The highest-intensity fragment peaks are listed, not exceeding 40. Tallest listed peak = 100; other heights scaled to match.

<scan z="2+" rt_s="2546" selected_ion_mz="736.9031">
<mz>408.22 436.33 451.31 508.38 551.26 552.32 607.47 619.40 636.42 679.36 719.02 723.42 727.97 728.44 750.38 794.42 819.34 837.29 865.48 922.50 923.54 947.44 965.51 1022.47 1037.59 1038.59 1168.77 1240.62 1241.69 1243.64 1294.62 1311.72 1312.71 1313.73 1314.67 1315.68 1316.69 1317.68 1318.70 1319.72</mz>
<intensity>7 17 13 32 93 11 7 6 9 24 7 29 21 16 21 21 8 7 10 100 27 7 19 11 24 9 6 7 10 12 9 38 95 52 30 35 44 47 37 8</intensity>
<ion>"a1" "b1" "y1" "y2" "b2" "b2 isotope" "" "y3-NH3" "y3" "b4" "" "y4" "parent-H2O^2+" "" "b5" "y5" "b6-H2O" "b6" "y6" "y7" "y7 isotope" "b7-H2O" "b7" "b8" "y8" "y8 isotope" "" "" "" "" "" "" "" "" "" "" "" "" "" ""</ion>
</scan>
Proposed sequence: [TMTpro]-MDGAASQGK[TMTpro]
Estimated probability: 99%
Modifications: a TMTpro tag on the N-terminus and a TMTpro tag on K9
Monoisotopic mass: 1471.7950 Da
Mass error: -2.3 ppm
Explained intensity: 53%
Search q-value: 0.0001
Source protein: GTP-binding protein Rheb (RHEB, Q15382)
Location: 170-178
Protein's organism: Homo sapiens
Neutral mass: 1471.792 Da

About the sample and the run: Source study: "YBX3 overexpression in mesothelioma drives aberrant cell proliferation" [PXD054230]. Taxon: Homo sapiens. Sample conditions: material: cultured cells; mixed conditions: mesothelioma patient-derived cell lines 7T, 8T, 13T and healthy primary control cells. Enzyme used for proteolysis: trypsin. Instrument: Orbitrap Fusion Lumos (fragmentation by CID). Fragment masses are of low resolution, good to about 0.5 m/z.